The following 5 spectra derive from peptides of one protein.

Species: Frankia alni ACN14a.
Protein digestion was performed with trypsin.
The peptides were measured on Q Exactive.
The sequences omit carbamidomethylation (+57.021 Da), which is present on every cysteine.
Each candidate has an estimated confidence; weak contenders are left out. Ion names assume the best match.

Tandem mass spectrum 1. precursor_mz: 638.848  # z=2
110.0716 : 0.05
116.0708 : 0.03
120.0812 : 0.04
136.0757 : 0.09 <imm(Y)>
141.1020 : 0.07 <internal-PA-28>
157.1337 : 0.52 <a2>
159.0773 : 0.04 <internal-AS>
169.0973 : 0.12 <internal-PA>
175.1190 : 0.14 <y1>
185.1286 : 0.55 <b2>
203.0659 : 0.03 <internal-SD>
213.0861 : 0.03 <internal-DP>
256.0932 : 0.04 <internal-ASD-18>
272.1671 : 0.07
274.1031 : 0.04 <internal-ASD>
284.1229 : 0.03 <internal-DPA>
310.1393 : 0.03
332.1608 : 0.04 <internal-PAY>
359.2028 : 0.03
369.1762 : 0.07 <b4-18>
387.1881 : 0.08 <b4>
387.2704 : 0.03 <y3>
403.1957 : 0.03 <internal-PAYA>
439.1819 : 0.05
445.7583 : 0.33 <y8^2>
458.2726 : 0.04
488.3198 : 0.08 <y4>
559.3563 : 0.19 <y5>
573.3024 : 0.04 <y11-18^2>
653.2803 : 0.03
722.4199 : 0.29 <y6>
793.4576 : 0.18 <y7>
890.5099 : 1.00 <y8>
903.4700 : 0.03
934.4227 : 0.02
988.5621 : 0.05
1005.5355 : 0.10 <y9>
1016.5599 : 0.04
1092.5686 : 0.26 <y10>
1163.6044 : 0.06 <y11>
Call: LASDPAYATLVR (confident)

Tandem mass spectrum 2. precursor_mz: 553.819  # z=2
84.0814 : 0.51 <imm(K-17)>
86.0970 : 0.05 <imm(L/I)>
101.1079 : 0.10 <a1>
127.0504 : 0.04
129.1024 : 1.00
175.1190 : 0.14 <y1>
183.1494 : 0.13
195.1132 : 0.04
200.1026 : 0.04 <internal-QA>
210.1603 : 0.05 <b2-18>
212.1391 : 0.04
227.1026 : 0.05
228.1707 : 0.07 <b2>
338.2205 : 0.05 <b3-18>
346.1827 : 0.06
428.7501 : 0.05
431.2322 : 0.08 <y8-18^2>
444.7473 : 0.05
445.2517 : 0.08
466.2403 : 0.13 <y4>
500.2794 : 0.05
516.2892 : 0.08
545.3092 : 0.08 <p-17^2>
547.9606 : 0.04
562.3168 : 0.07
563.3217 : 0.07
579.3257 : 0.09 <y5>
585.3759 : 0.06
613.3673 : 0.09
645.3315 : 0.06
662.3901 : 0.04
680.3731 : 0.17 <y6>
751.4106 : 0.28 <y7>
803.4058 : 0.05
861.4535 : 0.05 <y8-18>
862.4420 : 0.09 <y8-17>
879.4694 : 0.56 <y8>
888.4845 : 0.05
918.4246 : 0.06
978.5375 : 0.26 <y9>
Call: KVQATLGAYR (confident)
Looks chimeric with: RIETLKDGTEAVGNR (3+, m/z 553.63): y3 346.18, y4 445.25, b4 500.28, y5 516.29, b5 613.37, y6 645.33, y8 803.41, y9 918.42

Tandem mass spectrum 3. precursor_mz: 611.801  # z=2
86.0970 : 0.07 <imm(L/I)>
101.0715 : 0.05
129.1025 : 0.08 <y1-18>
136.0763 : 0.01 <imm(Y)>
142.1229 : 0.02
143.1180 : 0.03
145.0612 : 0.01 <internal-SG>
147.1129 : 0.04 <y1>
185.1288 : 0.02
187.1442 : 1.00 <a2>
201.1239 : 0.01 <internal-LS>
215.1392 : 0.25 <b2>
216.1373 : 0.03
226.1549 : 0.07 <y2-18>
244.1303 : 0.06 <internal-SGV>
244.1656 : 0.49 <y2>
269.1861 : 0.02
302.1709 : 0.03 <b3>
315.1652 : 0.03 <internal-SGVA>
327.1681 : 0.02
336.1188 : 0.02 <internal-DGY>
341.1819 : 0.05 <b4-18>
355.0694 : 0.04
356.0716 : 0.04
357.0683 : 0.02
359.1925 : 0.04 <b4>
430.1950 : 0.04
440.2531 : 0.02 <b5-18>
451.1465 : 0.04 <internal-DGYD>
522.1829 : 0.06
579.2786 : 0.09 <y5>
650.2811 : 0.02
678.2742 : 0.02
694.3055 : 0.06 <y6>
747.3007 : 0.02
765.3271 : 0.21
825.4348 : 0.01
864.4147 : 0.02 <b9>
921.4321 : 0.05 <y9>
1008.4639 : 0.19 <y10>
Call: TLSGVADGYDPK (confident)

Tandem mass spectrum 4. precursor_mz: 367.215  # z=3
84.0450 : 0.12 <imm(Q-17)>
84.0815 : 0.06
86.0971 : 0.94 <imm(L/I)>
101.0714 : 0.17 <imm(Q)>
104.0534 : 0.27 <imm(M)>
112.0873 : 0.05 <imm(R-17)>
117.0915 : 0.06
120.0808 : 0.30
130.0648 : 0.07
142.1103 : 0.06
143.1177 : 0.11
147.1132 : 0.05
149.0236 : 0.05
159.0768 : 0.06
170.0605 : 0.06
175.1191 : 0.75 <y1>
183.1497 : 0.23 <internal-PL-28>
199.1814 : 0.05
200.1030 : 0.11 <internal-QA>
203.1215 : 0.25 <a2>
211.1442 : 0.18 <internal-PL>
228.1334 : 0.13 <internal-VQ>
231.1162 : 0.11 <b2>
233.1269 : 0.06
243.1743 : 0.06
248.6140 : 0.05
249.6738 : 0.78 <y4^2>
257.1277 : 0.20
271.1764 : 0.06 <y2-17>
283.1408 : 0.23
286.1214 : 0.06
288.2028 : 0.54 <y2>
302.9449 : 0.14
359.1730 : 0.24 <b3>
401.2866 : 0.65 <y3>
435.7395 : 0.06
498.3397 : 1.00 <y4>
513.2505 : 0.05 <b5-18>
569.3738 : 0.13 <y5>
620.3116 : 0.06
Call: MVQATAPLLR (confident)

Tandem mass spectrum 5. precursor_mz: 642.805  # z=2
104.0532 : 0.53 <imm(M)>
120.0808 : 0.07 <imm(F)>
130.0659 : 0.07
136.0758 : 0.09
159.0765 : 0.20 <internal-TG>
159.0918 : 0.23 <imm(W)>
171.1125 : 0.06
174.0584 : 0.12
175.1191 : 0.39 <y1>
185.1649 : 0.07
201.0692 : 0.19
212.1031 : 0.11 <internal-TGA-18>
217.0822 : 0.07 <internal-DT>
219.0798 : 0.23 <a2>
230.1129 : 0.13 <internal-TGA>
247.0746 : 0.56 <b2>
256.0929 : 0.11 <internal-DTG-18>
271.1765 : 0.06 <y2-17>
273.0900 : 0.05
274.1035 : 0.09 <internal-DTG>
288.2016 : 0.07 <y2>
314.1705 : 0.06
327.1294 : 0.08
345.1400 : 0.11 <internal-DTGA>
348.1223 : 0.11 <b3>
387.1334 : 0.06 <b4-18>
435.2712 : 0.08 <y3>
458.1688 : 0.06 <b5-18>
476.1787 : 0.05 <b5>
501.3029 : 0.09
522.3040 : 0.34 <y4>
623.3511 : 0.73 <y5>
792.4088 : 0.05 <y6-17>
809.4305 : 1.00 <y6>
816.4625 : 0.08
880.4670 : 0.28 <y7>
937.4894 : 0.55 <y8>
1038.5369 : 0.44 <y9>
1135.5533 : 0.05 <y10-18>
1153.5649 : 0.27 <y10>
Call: MDTGAWTSFIR (confident)

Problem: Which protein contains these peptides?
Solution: ABC transporter, substrate-binding protein (FRAAL1556, Q0RQG3).

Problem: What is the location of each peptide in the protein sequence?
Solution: KVQATLGAYR (176-185), LASDPAYATLVR (224-235), TLSGVADGYDPK (258-269), MVQATAPLLR (274-283), MDTGAWTSFIR (291-301).

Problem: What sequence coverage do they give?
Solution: They cover 17% of the protein, 55 of its 327 residues.